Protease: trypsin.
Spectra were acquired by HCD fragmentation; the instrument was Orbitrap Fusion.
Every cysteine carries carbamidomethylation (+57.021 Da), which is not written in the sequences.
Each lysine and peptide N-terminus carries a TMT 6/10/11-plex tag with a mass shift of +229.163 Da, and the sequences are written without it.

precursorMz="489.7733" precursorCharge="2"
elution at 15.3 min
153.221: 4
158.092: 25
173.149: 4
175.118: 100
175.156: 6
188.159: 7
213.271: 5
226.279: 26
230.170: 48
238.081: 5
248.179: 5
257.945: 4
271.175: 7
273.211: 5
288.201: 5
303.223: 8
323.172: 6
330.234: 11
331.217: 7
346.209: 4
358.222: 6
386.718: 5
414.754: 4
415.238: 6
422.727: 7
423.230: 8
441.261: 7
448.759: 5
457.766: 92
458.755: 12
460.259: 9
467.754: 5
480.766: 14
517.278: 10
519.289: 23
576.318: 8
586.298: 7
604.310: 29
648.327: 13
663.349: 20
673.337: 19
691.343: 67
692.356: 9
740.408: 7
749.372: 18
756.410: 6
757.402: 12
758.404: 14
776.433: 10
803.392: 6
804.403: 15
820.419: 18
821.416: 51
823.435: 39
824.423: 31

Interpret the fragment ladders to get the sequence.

In neutral form, the 2+ precursor at m/z 489.7733 has a mass of 977.532 Da.

We read the y series from the C-terminus, starting from water plus a proton (19.018):
y1 175.118: +156.100 = R
y2 288.201: +113.083 = L/I
y? 519.289: +231.088 = a stretch that the mass alone does not identify
y? 648.327: +129.038 = E
Mass difference, last y ion to MH+: 330.21 = T with the terminal +229.16

b ions read from the N-terminal end; the starting point is a proton (1.007):
b1 331.217: +330.210 = T with the terminal +229.16
b2 460.259: +129.042 = E
b3 517.278: +57.019 = G
b4 604.310: +87.032 = S
b5 691.343: +87.033 = S
Delta (MH+ - H2O - last b): 269.19 = possibly L/I + R (order not shown)

Spectrum assigned to TEGSSLR (calc. 977.534 Da). The masses do not tell L from I, so that choice is not read from the ladders.

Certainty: confident, 98%
Assignments: 158.09 [y1-NH3], 175.12 [y1], 230.17 [whole tag], 271.18 [y2-NH3], 288.20 [y2], 303.22 [a1], 331.22 [b1], 460.26 [b2], 480.77 [precursor-H2O++], 517.28 [b3], 519.29 [y5], 576.32 [a4], 586.30 [b4-H2O], 604.31 [b4], 648.33 [y6], 663.35 [a5], 673.34 [b5-H2O], 691.34 [b5]